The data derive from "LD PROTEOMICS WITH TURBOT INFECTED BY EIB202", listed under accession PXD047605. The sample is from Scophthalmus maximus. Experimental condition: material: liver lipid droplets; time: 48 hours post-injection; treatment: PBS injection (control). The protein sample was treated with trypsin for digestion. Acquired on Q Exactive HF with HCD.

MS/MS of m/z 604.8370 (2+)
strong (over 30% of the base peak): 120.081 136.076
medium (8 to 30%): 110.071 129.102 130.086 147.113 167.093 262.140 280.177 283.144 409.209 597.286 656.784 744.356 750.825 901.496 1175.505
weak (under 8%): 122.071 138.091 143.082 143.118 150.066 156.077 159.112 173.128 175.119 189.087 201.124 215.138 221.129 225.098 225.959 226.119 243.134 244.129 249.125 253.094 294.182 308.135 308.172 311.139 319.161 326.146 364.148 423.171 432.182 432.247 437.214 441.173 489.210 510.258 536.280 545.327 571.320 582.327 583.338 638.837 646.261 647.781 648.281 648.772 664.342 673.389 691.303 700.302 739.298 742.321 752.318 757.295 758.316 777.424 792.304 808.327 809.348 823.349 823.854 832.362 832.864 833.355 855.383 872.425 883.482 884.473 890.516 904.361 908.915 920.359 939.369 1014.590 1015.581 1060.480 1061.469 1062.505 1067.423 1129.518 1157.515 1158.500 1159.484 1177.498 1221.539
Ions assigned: 147.113 (y1), 262.140 (y2), 319.161 (y3), 432.247 (y4), 545.327 (y5), 673.389 (y6), 901.496 (y8), 1014.590 (y9), 308.172 (b2), 437.214 (b3), 536.280 (b4), 664.342 (b5), 777.424 (b6), 890.516 (b7), 129.102 (y1-18), 130.086 (y1-17), 244.129 (y2-18), 883.482 (y8-18), 884.473 (y8-17), 167.093 (a1), 280.177 (a2), 110.071 (imm H)
Best candidate: (cam)-HIEVQILGDK [50%]; alternatively H(cam)IEVQILGDK [35%]
The fragments leave the site open.
Observed mass: 1207.659 Da